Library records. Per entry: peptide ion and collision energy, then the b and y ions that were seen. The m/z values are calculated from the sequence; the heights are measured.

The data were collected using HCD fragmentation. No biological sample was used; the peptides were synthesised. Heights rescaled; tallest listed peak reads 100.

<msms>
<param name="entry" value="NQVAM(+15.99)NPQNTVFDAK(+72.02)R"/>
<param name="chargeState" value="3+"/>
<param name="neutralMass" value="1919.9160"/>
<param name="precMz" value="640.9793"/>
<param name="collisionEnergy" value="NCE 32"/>
<m_z>175.119 243.109 281.153 342.177 354.687 413.214 446.272 561.299 624.323 708.367 807.436 839.914 899.404 908.484 1022.527</m_z>
<RelativeIntensity>31 45 4 14 5 15 48 42 6 100 17 4 4 27 42</RelativeIntensity>
<label>"y1" "b2" "y4++" "b3" "y5++" "b4" "y3" "y4" "y10++" "y5" "y6" "y14++" "b8" "y7" "y8"</label>
</msms>

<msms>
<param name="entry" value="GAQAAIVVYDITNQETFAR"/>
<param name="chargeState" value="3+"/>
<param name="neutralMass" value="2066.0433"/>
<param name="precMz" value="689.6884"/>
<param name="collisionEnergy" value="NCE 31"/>
<m_z>129.066 175.119 246.156 247.640 257.124 328.162 376.190 393.224 399.199 433.212 483.736 494.272 512.283 597.791 611.351 623.315 679.323 710.420 728.857 751.373 778.391 865.416 870.452 873.483 905.970 966.464 988.510 1079.548 1101.594 1194.575 1202.642 1357.638 1456.707 1555.775</m_z>
<RelativeIntensity>46 44 27 1 72 41 5 29 66 5 7 52 49 2 33 58 6 25 1 59 1 71 2 3 1 100 3 29 2 41 1 34 12 5</RelativeIntensity>
<label>"b2" "y1" "y2" "y4++" "b3" "b4" "y6++" "y3" "b5" "y7++" "y8++" "y4" "b6" "y10++" "b7" "y5" "y11++" "b8" "y12++" "y6" "y13++" "y7" "y15++" "b9" "y16++" "y8" "b10" "y9" "b11" "y10" "b12" "y11" "y12" "y13"</label>
</msms>

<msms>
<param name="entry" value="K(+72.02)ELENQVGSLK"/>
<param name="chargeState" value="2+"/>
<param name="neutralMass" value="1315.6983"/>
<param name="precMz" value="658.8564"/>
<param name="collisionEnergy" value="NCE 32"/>
<m_z>147.113 260.197 330.166 347.229 404.250 443.250 457.235 503.319 572.293 686.336 745.420 814.394 874.463 987.547 1116.589</m_z>
<RelativeIntensity>50 36 100 26 48 24 8 30 32 12 33 16 70 69 10</RelativeIntensity>
<label>"y1" "y2" "b2" "y3" "y4" "b3" "b7++" "y5" "b4" "b5" "y7" "b6" "y8" "y9" "y10"</label>
</msms>

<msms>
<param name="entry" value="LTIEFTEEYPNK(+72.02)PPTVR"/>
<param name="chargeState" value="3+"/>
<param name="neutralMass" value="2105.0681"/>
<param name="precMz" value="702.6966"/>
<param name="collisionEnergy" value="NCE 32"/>
<m_z>175.119 215.139 236.648 274.187 285.174 328.223 375.235 385.232 457.266 472.288 490.780 569.341 572.311 604.334 751.878 769.375 769.457 817.901 834.424 866.427 883.500 946.475 980.552 1126.530 1143.616 1272.658 1401.701</m_z>
<RelativeIntensity>21 16 5 2 27 1 2 4 5 22 42 100 5 3 1 1 10 1 2 1 14 3 42 2 2 1 1</RelativeIntensity>
<label>"y1" "b2" "y4++" "y2" "y5++" "b3" "y3" "y6++" "b4" "y4" "y8++" "y5" "y9++" "b5" "y12++" "b12++" "y6" "b13++" "b7" "b14++" "y7" "y15++" "y8" "b9" "y9" "y10" "y11"</label>
</msms>

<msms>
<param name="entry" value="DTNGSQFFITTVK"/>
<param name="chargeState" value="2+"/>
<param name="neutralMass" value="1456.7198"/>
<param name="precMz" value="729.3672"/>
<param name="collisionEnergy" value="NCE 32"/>
<m_z>147.113 217.082 246.181 331.125 347.229 354.718 388.146 428.252 448.277 475.178 561.361 621.330 708.429 855.497 983.556 1070.588 1127.609 1241.652</m_z>
<RelativeIntensity>56 47 30 3 36 2 16 4 100 7 47 1 77 93 20 48 19 2</RelativeIntensity>
<label>"y1" "b2" "y2" "b3" "y3" "y6++" "b4" "y7++" "y4" "b5" "y5" "y11++" "y6" "y7" "y8" "y9" "y10" "y11"</label>
</msms>

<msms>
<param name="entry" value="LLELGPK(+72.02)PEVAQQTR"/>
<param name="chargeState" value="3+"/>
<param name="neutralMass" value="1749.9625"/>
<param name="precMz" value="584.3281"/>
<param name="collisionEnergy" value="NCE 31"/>
<m_z>175.119 202.616 227.175 266.646 276.167 302.164 356.218 404.225 460.776 464.746 469.302 525.297 526.324 532.284 564.804 574.832 603.321 613.330 623.376 641.841 674.380 698.383 702.389 823.492 831.432 928.485 1049.588 1128.601 1148.656 1219.693 1225.654</m_z>
<RelativeIntensity>17 1 31 1 8 3 30 13 3 30 8 1 16 23 3 7 43 11 9 3 1 4 37 6 13 100 5 2 1 1 1</RelativeIntensity>
<label>"y1" "y3++" "b2" "y4++" "y2" "y5++" "b3" "y3" "b8++" "y8++" "b4" "b9++" "b5" "y4" "y9++" "b10++" "y5" "y10++" "b6" "y11++" "b12++" "y12++" "y6" "b7" "y7" "y8" "b9" "y9" "b10" "b11" "y10"</label>
</msms>